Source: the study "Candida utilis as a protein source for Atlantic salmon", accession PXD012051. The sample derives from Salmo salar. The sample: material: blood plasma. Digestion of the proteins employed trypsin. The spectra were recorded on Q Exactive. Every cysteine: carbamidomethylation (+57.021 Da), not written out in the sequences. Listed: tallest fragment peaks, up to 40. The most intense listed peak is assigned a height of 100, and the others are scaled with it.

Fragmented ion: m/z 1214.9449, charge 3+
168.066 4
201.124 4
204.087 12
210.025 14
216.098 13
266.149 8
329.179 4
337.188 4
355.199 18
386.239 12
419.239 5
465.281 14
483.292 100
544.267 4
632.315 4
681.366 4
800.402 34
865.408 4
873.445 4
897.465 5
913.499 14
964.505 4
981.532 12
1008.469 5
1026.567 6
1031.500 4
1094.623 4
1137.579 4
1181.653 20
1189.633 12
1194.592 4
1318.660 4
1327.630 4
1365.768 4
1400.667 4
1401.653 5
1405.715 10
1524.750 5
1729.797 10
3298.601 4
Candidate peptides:
1. SQLGQDVNDRITESADVASQYAISLQEQLPPAAK - 0.45
2. SQLGQDVNDRITESADVASQYAISIQEQLPPAAK - 0.45
Explained peaks, taking the likeliest candidate:
y(5)	483.292
y(11)	1181.653
b(2)	216.098
y(9)	981.532
y(4)	386.239
b(16)	1729.797
int. PPA	266.149
y(13)	1365.768
int. PPAA	337.188
y(2)-NH3	201.124
b(3)	329.179
b(16)²⁺	865.408
y(9)-NH3	964.505
y(10)	1094.623